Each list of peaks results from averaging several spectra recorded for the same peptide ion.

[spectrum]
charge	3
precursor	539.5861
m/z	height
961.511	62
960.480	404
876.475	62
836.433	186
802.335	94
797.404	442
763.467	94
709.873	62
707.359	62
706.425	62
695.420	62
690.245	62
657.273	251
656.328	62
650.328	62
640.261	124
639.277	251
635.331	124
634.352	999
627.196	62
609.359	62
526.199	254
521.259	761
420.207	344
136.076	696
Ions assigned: y6 634.352, y5 521.259, imm. Y 136.076, y7 797.404, y8 960.480, y4 420.207, b5-H2O 526.199, b6-H2O 639.277, b6 657.273, b6-NH3 640.261, b7-H2O 802.335
Best match: EGQNDIYYITGESK
Confidence in the match: 90%
Theoretical neutral mass: 1615.7366 Da
Backbone bonds with an ion: 5 of 13
Residues the ladder does not order: E1-I6, G11-K14

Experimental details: The sample under study is from Zea mays. Fragmentation mode: CID.